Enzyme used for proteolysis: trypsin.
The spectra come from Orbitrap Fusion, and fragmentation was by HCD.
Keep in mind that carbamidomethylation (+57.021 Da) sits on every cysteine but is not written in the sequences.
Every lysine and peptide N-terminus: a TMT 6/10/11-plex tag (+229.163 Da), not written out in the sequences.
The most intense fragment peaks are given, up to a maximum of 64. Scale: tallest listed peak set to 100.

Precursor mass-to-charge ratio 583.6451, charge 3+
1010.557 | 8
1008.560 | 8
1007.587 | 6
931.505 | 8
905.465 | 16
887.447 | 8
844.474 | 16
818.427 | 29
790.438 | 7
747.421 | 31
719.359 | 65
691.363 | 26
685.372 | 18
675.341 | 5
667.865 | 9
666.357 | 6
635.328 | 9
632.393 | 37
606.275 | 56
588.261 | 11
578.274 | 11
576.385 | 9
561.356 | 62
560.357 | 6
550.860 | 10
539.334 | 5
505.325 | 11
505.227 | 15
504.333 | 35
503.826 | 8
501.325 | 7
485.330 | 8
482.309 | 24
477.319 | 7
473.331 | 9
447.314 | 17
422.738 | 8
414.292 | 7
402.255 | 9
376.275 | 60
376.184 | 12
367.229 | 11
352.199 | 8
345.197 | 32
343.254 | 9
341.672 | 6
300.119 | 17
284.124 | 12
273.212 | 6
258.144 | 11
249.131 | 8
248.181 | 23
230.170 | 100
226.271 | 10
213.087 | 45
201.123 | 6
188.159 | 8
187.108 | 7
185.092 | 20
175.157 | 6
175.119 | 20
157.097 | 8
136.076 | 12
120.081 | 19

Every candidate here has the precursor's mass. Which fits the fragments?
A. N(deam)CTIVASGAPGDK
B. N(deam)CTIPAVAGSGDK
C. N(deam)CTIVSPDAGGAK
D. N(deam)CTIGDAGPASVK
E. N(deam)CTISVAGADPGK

C. Matched b and y ions per candidate: 7 for A, 6 for B, 15 for C, 5 for D and 8 for E.

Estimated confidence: 99%
Peak identities:
int. SP-28: 157.097
int. SP: 185.092
int. VS: 187.108
int. PD: 213.087
intact tag: 230.170
int. PDA: 284.124
int. SPD: 300.119
b1: 345.197
y1: 376.275
y7^2: 422.738
y2: 447.314
y3: 504.333
b2: 505.227
y4: 561.356
b3-18: 588.261
b3: 606.275
y5: 632.393
a4: 691.363
b4: 719.359
y6: 747.421
a5: 790.438
b5: 818.427
y7: 844.474
b6-18: 887.447
b6: 905.465
y8: 931.505